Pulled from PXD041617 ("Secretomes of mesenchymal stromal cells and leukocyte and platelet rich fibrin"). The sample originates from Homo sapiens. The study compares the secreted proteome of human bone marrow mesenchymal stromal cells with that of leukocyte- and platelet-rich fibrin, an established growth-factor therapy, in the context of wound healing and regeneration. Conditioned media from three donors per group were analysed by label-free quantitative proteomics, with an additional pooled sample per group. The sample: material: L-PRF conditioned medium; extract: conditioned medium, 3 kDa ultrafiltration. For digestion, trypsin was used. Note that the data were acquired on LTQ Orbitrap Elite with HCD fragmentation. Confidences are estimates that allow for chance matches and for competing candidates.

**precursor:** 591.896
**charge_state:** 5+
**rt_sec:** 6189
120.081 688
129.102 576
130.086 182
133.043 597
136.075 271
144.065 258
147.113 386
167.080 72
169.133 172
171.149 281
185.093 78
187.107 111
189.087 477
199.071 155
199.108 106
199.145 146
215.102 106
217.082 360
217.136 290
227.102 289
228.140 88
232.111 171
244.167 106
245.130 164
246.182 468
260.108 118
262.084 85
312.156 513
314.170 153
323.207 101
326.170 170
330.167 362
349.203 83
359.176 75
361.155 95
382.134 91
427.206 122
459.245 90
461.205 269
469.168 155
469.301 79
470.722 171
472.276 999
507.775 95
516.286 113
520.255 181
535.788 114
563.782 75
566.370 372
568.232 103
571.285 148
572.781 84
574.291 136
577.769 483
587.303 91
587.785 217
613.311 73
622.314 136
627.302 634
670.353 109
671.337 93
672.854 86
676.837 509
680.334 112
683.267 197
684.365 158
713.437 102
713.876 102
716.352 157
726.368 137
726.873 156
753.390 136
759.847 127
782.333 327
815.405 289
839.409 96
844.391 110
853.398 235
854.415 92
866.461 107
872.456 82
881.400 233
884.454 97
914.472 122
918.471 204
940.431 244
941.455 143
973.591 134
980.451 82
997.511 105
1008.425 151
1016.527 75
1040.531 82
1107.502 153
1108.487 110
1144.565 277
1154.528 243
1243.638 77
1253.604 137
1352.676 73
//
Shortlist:
1) DTLMISRTPEVTC(+57.02)VVVDVSHEDPEVK | 99%
Mods: carbamidomethylation on C13
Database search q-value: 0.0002
Fragment assignments: y1 at 147.113 | y2 at 246.182 | y4 at 472.276 | y5 at 587.303 | y6 at 716.352 | y7 at 853.398 | y7 2+ at 427.206 | y8 at 940.431 | y8 2+ at 470.722 | y9 2+ at 520.255 | y10 at 1154.528 | y10 2+ at 577.769 | y11 at 1253.604 | y11 2+ at 627.302 | y12 at 1352.676 | y12 2+ at 676.837 | y13 2+ at 726.368 | b2 at 217.082 | b3 at 330.167 | b4 at 461.205 | b5 at 574.291 | b8 at 918.471 | b10 at 1144.565 | b10 2+ at 572.781 | b11 at 1243.638 | b11 2+ at 622.314 | b12 2+ at 672.854 | y1-H2O at 129.102 | y1-NH3 at 130.086 | b2-H2O at 199.071 | b3-H2O at 312.156 | b9-H2O at 997.511 | b10-H2O 2+ at 563.782 | b11-H2O 2+ at 613.311 | a2 at 189.087 | int(VV-CO) at 171.149 | int(VS) at 187.107 | int(TP) at 199.108 | int(VV) at 199.145 | int(VD) at 215.102 | int(LM-CO) at 217.136 | int(PE) at 227.102 | int(C(+57.02)V-CO) at 232.111 | int(LM) at 245.130 | int(C(+57.02)V) at 260.108 | int(TC(+57.02)) at 262.084 | int(VVD) at 314.170 | int(PEV) at 326.170 | int(C(+57.02)VV) at 359.176 | int(VTC(+57.02)) at 361.155 | int(HED) at 382.134 | int(SHED) at 469.168 | Imm-C(cam) at 133.043 | y13 2+ isotope at 726.873